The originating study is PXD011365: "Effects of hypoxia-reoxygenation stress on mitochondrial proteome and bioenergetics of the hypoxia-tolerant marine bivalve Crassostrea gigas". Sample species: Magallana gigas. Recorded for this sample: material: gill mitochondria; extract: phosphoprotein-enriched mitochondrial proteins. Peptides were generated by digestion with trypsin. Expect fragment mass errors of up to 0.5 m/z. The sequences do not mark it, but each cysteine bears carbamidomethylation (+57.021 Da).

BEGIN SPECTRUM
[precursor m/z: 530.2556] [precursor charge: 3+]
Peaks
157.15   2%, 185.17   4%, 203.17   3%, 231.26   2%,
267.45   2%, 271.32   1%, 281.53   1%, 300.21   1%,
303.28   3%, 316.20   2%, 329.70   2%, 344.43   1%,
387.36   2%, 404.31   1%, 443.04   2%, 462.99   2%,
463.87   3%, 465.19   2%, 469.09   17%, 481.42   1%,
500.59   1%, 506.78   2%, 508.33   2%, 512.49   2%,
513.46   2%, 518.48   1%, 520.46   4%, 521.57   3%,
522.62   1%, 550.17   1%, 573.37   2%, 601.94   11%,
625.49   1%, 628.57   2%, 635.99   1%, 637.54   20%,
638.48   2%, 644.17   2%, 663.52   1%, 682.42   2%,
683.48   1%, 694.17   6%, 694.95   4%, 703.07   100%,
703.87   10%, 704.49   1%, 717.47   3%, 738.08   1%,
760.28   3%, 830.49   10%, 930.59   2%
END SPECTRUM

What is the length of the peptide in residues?
Length: 14 residues.

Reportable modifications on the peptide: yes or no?
None.

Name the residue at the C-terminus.
Residue: arginine (R).

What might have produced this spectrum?
1) AIMAYLHANGEDQR: firm, 99%

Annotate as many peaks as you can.
y2+ 303.28
y8++ 463.87
y9++ 520.46
y10++ 601.94
y11++ 637.54
y12++ 703.07
y12+++ 469.09
y13+++ 506.78
b2+ 185.17

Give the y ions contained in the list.
y2, y8, y9, y10, y11, y12 and y13.

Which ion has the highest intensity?
The peak at m/z 703.07 is y12++: the last 12 residues (MAYLHANGEDQR), charge 2+.

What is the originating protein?
glycine dehydrogenase (aminomethyl-transferring) (CGI_10021361, K1RG52), residues 645 to 658 (other genes whose proteins hold it: 1).